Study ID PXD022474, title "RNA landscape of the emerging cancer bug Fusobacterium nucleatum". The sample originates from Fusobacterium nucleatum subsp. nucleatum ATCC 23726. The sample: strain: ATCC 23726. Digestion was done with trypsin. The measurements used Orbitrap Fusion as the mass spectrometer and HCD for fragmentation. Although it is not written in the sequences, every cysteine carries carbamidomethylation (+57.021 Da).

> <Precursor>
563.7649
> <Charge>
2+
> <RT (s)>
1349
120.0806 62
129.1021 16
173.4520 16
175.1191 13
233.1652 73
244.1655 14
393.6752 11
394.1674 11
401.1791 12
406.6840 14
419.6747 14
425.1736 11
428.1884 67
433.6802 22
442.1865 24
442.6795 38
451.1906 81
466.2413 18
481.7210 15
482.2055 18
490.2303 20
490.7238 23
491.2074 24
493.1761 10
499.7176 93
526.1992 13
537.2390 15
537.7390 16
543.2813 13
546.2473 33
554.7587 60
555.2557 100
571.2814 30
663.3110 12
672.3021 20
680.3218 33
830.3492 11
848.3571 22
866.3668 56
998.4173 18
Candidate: FIGEAVNNPK + a calcium ion in place of two protons (+37.947 Da) (site open)
Confidence: 40%
Not ruled out: -
Neutral mass: 1125.515 Da
Peaks accounted for: [(120.0806, "imm. F"), (129.1021, "y1-18"), (233.1652, "a2"), (244.1655, "y2"), (425.1736, "y8-17^2"), (433.6802, "y8^2"), (481.7210, "y9-17^2"), (490.2303, "y9^2"), (554.7587, "p-18^2"), (555.2557, "p-17^2"), (848.3571, "y8-18"), (866.3668, "y8")]